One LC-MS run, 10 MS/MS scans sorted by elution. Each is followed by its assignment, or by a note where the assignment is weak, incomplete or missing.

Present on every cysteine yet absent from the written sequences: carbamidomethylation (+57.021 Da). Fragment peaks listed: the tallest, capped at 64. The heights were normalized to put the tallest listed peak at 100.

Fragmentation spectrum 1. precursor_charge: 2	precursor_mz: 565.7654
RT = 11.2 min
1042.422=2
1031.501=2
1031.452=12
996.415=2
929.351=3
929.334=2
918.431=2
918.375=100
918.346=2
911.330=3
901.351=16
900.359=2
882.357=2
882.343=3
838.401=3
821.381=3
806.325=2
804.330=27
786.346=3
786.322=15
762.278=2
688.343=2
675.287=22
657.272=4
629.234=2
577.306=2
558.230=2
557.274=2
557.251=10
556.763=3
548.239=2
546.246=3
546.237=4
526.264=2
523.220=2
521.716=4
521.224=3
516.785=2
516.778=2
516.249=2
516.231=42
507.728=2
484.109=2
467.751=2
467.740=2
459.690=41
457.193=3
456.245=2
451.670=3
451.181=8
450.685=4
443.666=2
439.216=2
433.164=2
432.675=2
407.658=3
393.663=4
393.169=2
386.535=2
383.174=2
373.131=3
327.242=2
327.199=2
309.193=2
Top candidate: VINESGLY(ph)R [strong]
Marked peaks: 309.193 -> b3-H2O | 327.199 -> b3 | 393.663 -> y6-H2O++ | 439.216 -> b4-NH3 | 450.685 -> y7-H2O++ | 451.181 -> y7-NH3++ | 456.245 -> b4 | 459.690 -> y7++ | 516.231 -> y8++ | 516.778 -> parent-H3PO4++ | 556.763 -> parent-H2O++ | 557.251 -> parent-NH3++ | 657.272 -> y5-H2O | 675.287 -> y5 | 786.322 -> y6-H2O | 804.330 -> y6 | 900.359 -> y7-H2O | 901.351 -> y7-NH3 | 918.375 -> y7 | 1031.452 -> y8

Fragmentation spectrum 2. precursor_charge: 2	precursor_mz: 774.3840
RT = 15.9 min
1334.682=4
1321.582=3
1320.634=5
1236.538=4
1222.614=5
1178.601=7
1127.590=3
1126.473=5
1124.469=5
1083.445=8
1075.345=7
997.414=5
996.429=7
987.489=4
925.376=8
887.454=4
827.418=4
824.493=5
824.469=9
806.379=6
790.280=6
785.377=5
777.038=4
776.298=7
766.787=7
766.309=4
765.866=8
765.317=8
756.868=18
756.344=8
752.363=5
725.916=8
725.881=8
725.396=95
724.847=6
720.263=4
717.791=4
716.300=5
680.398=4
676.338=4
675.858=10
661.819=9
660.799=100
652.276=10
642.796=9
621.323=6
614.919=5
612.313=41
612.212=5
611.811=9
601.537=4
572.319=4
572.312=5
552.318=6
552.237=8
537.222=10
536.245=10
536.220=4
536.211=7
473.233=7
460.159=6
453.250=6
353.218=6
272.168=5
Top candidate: VKPVGAAGGSSTPS(ph)PR [strong]
Marked peaks: 272.168 -> y2 | 536.220 -> y4 | 611.811 -> y14-H3PO4++ | 652.276 -> y14-NH3++ | 660.799 -> y14++ | 675.858 -> y15-H3PO4++ | 680.398 -> b8 | 724.847 -> y15++ | 725.396 -> parent-H3PO4++ | 765.866 -> parent-NH3++ | 824.469 -> b10 | 925.376 -> y9 | 1124.469 -> y12 | 1178.601 -> b14-H3PO4 | 1222.614 -> y14-H3PO4

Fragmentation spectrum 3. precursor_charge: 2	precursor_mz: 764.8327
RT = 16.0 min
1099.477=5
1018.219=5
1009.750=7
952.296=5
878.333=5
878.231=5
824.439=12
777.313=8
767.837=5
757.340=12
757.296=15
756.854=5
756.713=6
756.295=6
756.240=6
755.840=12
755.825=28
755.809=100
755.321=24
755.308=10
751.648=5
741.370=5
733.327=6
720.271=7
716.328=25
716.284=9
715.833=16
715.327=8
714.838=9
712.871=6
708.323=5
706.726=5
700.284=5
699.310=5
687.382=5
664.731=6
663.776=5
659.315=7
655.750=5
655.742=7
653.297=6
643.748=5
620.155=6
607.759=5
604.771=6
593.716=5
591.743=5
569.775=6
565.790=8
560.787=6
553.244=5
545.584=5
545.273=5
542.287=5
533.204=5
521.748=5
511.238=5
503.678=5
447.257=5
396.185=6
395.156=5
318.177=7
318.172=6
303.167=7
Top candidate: QGGY(ph)SMHQLQGNK as its M+1 isotope [very weak]; or QGGYS(ph)MHQLQGNK as its M+1 isotope [very weak]
Same sequence; the site is what is uncertain.
Marked peaks under the best match: 318.177 -> y3 | 521.748 -> y9++ | 533.204 -> b9-NH3++ | 542.287 -> y5-NH3 | 687.382 -> y6 | 700.284 -> y12++ | 715.327 -> parent-H3PO4++ | 715.833 -> parent-H3PO4++ M+1 | 755.321 -> parent-H2O++ | 755.809 -> parent-NH3++ | 755.825 -> parent-H2O++ M+1 | 824.439 -> y7 | 952.296 -> b8-NH3

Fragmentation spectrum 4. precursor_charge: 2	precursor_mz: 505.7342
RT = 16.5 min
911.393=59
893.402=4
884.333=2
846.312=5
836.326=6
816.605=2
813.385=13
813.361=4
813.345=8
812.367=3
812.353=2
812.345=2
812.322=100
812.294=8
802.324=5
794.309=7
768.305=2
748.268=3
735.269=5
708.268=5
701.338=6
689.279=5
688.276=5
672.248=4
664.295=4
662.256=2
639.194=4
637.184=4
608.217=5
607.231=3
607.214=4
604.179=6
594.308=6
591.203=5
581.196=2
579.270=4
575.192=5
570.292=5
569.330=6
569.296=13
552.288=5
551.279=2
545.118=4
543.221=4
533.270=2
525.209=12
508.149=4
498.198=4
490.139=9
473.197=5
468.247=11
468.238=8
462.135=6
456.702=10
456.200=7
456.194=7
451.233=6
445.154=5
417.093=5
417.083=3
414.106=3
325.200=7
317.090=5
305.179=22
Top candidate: VVY(ph)TYTGK [very strong]
Marked peaks: 305.179 -> y3 | 456.200 -> y7++ | 468.247 -> y4 | 490.139 -> Y(ph)TY-H2O internal | 508.149 -> Y(ph)TY internal | 525.209 -> b4-H2O | 543.221 -> b4 | 551.279 -> y5-H2O | 569.296 -> y5 | 607.214 -> VY(ph)TY internal | 688.276 -> b5-H2O | 794.309 -> y6-H2O | 812.322 -> y6 | 911.393 -> y7

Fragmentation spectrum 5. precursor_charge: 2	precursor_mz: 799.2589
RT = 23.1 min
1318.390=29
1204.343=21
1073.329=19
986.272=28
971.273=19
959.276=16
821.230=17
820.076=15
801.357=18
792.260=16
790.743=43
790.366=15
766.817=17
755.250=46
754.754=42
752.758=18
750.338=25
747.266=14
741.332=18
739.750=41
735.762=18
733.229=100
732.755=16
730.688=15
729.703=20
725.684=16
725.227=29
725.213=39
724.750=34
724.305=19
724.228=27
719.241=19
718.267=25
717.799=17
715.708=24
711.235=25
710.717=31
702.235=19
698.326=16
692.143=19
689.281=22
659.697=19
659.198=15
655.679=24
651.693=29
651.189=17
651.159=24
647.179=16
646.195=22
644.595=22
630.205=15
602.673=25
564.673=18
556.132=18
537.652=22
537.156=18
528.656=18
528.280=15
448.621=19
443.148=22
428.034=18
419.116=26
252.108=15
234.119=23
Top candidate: GGHM(ox)DDGGY(ph)SMNFN [weak]
Marked peaks: 252.108 -> b3 | 537.156 -> b10++ | 537.652 -> b10++ M+1 | 602.673 -> b11++ | 651.189 -> b12-NH3++ | 659.697 -> b12++ | 724.228 -> b13-H2O++ | 725.227 -> b8-H2O | 733.229 -> b13++ | 790.743 -> parent-NH3++ | 986.272 -> b9 | 1204.343 -> b11 | 1318.390 -> b12

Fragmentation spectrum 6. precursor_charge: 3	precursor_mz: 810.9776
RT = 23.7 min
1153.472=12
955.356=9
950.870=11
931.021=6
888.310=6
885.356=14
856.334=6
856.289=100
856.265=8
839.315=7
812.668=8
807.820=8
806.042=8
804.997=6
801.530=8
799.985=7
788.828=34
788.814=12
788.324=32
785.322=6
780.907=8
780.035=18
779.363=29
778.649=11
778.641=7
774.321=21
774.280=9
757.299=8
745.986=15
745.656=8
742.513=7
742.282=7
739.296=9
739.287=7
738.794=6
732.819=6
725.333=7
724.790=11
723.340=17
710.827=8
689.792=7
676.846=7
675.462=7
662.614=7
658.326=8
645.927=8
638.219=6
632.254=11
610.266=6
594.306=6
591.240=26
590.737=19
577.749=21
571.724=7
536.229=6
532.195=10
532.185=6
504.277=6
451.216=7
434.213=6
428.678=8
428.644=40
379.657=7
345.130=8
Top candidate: NHLS(ph)PQQGGAT(ph)PQVPS(ph)PCCR [strong]
Marked peaks: 379.657 -> y6-H3PO4++ | 428.644 -> y6++ | 434.213 -> b4-H3PO4 | 451.216 -> b9-H3PO4++ | 532.195 -> b4 | 590.737 -> y9++ | 591.240 -> y9++ M+1 | 632.254 -> y10-H3PO4++ | 689.792 -> b13-H3PO4++ | 724.790 -> y13-H3PO4++ | 738.794 -> b13++ | 739.296 -> b6-H2O | 757.299 -> b6 | 788.324 -> b14++ | 788.828 -> y14-H3PO4++ | 856.289 -> y6 | 885.356 -> b7 | 955.356 -> y7 | 1153.472 -> b11-H3PO4

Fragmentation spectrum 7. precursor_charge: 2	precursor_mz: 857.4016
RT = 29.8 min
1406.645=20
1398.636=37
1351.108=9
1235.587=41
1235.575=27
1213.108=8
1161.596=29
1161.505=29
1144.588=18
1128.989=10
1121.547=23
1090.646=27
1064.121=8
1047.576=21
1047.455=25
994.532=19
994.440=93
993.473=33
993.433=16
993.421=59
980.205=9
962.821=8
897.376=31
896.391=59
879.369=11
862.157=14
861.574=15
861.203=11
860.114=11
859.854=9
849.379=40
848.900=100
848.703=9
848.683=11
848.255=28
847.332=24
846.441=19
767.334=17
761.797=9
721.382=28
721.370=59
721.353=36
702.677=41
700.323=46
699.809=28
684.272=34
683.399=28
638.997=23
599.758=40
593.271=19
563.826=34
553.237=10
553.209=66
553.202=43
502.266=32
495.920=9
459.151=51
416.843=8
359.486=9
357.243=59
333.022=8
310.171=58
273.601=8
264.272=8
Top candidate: AMIYNKPETIYY(ph)K [weak]; or AMIYNKPETIY(ph)YK [weak]
Same sequence; the site is what is uncertain.
Marked peaks under the best match: 553.209 -> y3 | 593.271 -> b5 | 699.809 -> y10++ | 721.370 -> b6 | 767.334 -> y5 | 847.332 -> PETIYY(ph) internal | 848.900 -> parent-NH3++ | 879.369 -> y6-NH3 | 896.391 -> y6 | 993.433 -> y7 | 1121.547 -> y8 | 1144.588 -> b10-NH3 | 1161.596 -> b10 | 1235.575 -> y9 | 1398.636 -> y10

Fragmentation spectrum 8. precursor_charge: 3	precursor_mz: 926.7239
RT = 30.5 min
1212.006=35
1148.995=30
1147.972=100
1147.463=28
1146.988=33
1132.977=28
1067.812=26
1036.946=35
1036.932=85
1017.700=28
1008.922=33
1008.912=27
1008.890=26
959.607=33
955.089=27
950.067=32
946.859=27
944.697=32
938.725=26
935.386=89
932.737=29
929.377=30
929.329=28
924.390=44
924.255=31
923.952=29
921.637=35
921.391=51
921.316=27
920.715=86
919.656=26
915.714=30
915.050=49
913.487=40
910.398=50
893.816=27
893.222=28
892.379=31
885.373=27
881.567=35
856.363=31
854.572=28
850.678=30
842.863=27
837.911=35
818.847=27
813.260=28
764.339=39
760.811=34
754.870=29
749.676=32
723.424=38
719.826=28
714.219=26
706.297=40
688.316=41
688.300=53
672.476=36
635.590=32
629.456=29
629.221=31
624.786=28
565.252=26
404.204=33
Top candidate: EVQEGYGFGSGDDPY(ph)SSAEPHVSGVK [very weak]; or EVQEGYGFGSGDDPYSS(ph)AEPHVSGVK [very weak]; or EVQEGYGFGSGDDPYS(ph)SAEPHVSGVK [very weak]
Same sequence; the site is what is uncertain.
Marked peaks under the best match: 688.300 -> b6-H2O | 706.297 -> b6 | 723.424 -> y7 | 892.379 -> b8-H2O | 910.398 -> b8 | 920.715 -> parent-H2O+++ | 1036.932 -> y20++ | 1146.988 -> y22++

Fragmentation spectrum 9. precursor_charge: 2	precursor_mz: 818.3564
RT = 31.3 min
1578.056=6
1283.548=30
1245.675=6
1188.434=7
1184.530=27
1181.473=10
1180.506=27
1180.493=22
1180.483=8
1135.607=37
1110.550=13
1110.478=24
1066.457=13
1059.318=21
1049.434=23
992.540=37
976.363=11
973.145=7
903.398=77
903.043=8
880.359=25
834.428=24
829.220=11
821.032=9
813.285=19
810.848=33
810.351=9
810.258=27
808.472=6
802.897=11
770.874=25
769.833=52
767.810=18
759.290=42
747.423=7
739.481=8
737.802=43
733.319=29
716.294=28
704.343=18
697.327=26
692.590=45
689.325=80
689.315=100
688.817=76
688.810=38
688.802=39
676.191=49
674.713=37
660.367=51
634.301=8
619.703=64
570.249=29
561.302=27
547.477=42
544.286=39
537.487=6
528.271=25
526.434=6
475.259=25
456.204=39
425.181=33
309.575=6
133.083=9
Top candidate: SGDPVNYY(ph)VDTAVR [strong]
Marked peaks: 456.204 -> b5 | 561.302 -> y5 | 570.249 -> b6 | 660.367 -> y6 | 688.817 -> y11++ | 689.315 -> y11++ M+1 | 689.325 -> y11++ M+1 | 716.294 -> b7-NH3 | 733.319 -> b7 | 737.802 -> y12-NH3++ | 903.398 -> y7 | 976.363 -> b8 | 1049.434 -> y8-NH3 | 1066.457 -> y8 | 1180.506 -> y9

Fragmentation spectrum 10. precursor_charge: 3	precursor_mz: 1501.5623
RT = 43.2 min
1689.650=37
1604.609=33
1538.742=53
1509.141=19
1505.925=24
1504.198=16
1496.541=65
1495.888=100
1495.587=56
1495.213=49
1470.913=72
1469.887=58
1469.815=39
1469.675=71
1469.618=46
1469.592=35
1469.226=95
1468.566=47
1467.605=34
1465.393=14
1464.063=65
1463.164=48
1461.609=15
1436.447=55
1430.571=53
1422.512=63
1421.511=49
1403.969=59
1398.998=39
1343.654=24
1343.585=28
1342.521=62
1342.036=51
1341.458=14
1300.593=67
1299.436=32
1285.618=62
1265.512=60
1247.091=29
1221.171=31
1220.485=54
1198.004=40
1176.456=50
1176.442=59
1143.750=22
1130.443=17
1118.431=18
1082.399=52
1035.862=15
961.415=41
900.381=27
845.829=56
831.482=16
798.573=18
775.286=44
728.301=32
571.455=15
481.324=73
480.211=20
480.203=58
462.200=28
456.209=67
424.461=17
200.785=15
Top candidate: TQSYPT(ph)DWSDDESNNPFSSTDANGDSN(deam)PFDDDATS(ph)GTEVR [very weak]; or TQSYPTDWSDDESNNPFSSTDANGDS(ph)NPFDDDATS(ph)GTEVR as its M+1 isotope [very weak]; or TQSYPT(ph)DWSDDESNNPFSSTDAN(deam)GDSNPFDDDATS(ph)GTEVR [very weak]; or TQSYPTDWS(ph)DDESNNPFSSTDANGDSNPFDDDATS(ph)GTEVR as its M+1 isotope [very weak]
Marked peaks under the best match: 462.200 -> b4-H2O | 480.211 -> b4 | 728.301 -> y6 | 900.381 -> y8 | 961.415 -> b8-H3PO4 | 1082.399 -> y20++ | 1130.443 -> y10 | 1176.442 -> y22++ | 1342.036 -> y25++ | 1495.888 -> parent-NH3+++ | 1604.609 -> y14

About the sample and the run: Taxon: Homo sapiens. Sample conditions: strain: HEK293T; material: cell lysate; extract: TiO2 phosphopeptide enrichment. Protein digestion was performed with trypsin.